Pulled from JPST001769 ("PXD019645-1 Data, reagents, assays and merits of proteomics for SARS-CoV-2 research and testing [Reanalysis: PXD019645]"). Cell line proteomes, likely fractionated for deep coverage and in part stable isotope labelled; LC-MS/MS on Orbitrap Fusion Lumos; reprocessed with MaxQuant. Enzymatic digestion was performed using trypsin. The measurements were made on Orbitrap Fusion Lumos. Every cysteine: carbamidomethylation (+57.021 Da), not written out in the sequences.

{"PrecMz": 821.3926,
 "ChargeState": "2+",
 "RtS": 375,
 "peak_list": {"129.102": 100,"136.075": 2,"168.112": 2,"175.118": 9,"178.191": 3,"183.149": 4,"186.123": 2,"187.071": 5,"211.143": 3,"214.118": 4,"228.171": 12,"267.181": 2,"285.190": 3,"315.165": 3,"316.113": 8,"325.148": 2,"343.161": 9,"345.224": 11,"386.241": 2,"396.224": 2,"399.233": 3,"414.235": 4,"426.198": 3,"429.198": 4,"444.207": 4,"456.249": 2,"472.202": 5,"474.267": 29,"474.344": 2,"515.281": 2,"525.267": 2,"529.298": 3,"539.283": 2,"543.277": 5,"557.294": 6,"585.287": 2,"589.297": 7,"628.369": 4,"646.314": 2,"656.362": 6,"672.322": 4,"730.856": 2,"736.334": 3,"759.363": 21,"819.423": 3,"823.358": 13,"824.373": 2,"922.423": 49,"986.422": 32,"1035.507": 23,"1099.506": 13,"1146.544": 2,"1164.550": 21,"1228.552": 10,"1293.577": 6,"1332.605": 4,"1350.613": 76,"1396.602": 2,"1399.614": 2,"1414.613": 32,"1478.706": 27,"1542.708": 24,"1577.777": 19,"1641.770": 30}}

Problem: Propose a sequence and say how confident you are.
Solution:
  VKGEEIYSM(ox)DEGIR: confident, 99%

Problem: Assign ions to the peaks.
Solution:
* 175.118 = y1
* 345.224 = y3
* 474.267 = y4
* 589.297 = y5
* 736.334 = y6
* 823.358 = y7
* 986.422 = y8
* 1099.506 = y9
* 1228.552 = y10
* 1414.613 = y12
* 1542.708 = y13
* 228.171 = b2
* 285.190 = b3
* 414.235 = b4
* 543.277 = b5
* 656.362 = b6
* 819.423 = b7
* 759.363 = y7-CH4SO
* 922.423 = y8-CH4SO
* 1035.507 = y9-CH4SO
* 1164.550 = y10-CH4SO
* 1350.613 = y12-CH4SO
* 1396.602 = y12-H2O
* 1478.706 = y13-CH4SO
* 211.143 = b2-NH3
* 267.181 = b3-H2O
* 396.224 = b4-H2O
* 525.267 = b5-H2O
* 386.241 = a4
* 515.281 = a5
* 628.369 = a6
* 1641.770 = precursor
* 315.165 = KGE internal
* 316.113 = GEE internal
* 429.198 = GEEI internal
* 444.207 = KGEE internal
* 136.075 = Y immonium

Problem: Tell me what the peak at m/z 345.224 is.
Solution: The signal at m/z 345.224 is annotated y3: the last 3 residues (GIR), charge 1+.

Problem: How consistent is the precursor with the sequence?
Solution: Referenced to the computed m/z of 821.3931, the error is -0.6 ppm.

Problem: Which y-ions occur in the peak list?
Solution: y1, y3, y4, y5, y6, y7, y8, y9, y10, y12 and y13.

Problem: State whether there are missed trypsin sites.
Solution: 1, C-terminal to K2.